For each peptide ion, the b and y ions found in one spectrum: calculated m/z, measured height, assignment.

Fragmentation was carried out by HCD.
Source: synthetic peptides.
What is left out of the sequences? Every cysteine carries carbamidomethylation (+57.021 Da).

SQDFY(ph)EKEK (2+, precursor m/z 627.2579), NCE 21
147.1128 / 7 = y1 | 216.0979 / 80 = b2 | 276.1554 / 4 = y2 | 331.1248 / 35 = b3 | 404.2504 / 6 = y3
478.1932 / 7 = b4 | 519.7126 / 18 = y7^2+ | 533.2930 / 7 = y4 | 583.7419 / 9 = y8^2+ | 721.2229 / 6 = b5
776.3226 / 23 = y5 | 850.2655 / 4 = b6 | 923.3911 / 29 = y6 | 978.3605 / 3 = b7 | 1038.4180 / 100 = y7
1107.4031 / 7 = b8

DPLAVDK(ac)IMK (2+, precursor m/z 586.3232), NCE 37
147.1128 / 16 = y1 | 213.0870 / 58 = b2 | 278.1533 / 23 = y2 | 326.1711 / 53 = b3 | 391.2374 / 19 = y3
397.2082 / 25 = b4 | 496.2766 / 5 = b5 | 528.8098 / 4 = y9^2+ | 561.3429 / 27 = y4 | 676.3698 / 41 = y5
775.4382 / 62 = y6 | 781.4091 / 4 = b7 | 846.4753 / 100 = y7 | 959.5594 / 34 = y8

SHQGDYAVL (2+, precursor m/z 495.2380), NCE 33
132.1019 / 37 = y1 | 225.0982 / 14 = b2 | 231.1703 / 15 = y2 | 344.6379 / 2 = b6^2+ | 353.1568 / 10 = b3
380.1565 / 4 = b7^2+ | 410.1783 / 3 = b4 | 525.2052 / 18 = b5 | 688.2686 / 46 = b6 | 759.3057 / 100 = b7
858.3741 / 13 = b8